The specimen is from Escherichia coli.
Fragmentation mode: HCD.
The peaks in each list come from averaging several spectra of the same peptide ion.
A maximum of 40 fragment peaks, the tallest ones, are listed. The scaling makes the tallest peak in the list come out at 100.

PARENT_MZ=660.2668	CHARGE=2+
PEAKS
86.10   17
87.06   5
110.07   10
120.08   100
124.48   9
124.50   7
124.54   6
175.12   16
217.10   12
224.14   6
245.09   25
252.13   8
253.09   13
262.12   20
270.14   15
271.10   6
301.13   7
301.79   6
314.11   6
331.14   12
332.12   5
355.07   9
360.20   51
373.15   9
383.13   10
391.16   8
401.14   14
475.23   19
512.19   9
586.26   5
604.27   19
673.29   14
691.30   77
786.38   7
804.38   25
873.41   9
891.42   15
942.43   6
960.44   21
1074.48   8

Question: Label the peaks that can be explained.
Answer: y1 = 175.12, y3 = 360.20, y4 = 475.23, y5 = 604.27, y6 = 691.30, y7 = 804.38, y8 = 891.42, b2 = 262.12, y5-18 = 586.26, y6-18 = 673.29, y7-18 = 786.38, y8-18 = 873.41, y9-98 = 960.44, y10-98 = 1074.48, b2-17 = 245.09, b3-98 = 331.14, immonium L/I = 86.10, immonium N = 87.06, immonium F = 120.08

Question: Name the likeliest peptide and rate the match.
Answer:
  FNS(+79.97)SLSEDGQR (prob. 0.85)
  FNSS(+79.97)LSEDGQR (prob. 0.10)
These differ only in where the modification sits.

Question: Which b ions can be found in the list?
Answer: b2.

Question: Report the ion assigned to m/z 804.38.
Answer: m/z: 804.38 | Ion: y7 | Description: the last 7 residues (LSEDGQR), charge 1+

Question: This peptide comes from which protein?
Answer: Dihydrolipoyllysine-residue acetyltransferase component of pyruvate dehydrogenase complex (aceF, P06959), residues 477 to 487.

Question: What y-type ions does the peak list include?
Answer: y1, y3, y4, y5, y6, y7 and y8.